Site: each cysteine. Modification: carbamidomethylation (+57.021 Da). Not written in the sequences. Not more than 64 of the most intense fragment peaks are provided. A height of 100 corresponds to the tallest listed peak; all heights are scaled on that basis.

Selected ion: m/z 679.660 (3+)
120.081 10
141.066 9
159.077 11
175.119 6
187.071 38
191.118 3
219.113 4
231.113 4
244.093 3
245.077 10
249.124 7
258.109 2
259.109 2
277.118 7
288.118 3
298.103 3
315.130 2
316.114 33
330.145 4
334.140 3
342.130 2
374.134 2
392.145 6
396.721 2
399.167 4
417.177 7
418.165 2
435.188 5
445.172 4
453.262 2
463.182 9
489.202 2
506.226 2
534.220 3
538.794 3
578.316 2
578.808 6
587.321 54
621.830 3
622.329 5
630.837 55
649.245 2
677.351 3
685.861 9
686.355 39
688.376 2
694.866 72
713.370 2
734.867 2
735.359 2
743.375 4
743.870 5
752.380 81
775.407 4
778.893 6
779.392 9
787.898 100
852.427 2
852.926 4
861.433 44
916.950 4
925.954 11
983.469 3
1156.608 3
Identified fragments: y1 +R at 175.119, y7++ at 396.721, y8++ +L at 453.262, y10++ +GN at 538.794, y11++ +P at 587.321, y12++ +S at 630.837, y13++ +Q at 694.866, y14++ +D at 752.380, y15++ +A at 787.898, y16++ +F at 861.433, y17++ +E at 925.954, y18++ +D at 983.469, b2 +AD at 187.071, b3 +E at 316.114, b4 +F at 463.182, b5 +A at 534.220, b6 +D at 649.245, y6-NH3 at 688.376, y7-NH3 at 775.407, y11-NH3 at 1156.608, y11-H2O++ at 578.316, y11-NH3++ at 578.808, y12-H2O++ at 621.830, y12-NH3++ at 622.329, y13-H2O++ at 685.861, y13-NH3++ at 686.355, y14-H2O++ at 743.375, y14-NH3++ at 743.870, y15-H2O++ at 778.893, y15-NH3++ at 779.392, y16-H2O++ at 852.427, y16-NH3++ at 852.926, y17-H2O++ at 916.950, b3-H2O at 298.103, b4-H2O at 445.172, a2 at 159.077, a3 at 288.118, a4 at 435.188, a5 at 506.226, int. FA-CO at 191.118, int. FA at 219.113, int. DQ at 244.093, int. DE at 245.077, int. EF-CO at 249.124, int. EF-H2O at 259.109, int. EF at 277.118, int. ADQ at 315.130, int. FAD at 334.140, int. DEF-H2O at 374.134, int. DEF at 392.145, immonium F at 120.081
Peptide matches:
  ADEFADQSPGNLSSSSLRR (0.99)
PTMs: none
Molecular formula: C83H133N27O33
Monoisotopic mass: 2035.9559 Da
Backbone bonds with an ion: 12 of 18
Measured neutral mass: 2035.958 Da
Order not fixed by the main ion series: G10-N11, S13-R18

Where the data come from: Recorded for this sample: run type: standard. Fragmentation method: HCD. Origin: chemical peptide synthesis.